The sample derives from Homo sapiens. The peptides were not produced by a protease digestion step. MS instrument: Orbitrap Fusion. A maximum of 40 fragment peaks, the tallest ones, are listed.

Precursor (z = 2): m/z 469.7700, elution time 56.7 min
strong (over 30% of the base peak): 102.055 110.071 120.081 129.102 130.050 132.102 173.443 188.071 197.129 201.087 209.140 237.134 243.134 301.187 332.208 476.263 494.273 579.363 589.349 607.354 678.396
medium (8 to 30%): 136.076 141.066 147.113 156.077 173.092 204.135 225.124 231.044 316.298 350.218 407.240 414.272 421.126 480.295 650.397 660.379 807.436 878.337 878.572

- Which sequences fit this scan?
  HVIGSLAEI
Est. probability: 0.99

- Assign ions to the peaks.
  immonium E: 102.055
immonium H: 110.071
y1: 132.102
internal AE-28: 173.092
internal AE: 201.087
a2: 209.140
b2: 237.134
y2-18: 243.134
b3-18: 332.208
b3: 350.218
b4: 407.240
b5-18: 476.263
b5: 494.273
a6: 579.363
b6-18: 589.349
b6: 607.354
a7: 650.397
b7-18: 660.379
b7: 678.396
b8: 807.436

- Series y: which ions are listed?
  y1.

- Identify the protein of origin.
  Importin-8 (IPO8, O15397), residues 435 to 443.

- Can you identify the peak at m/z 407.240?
  Peak at m/z 407.240, assigned b4: the first 4 residues (HVIG), charge 1+.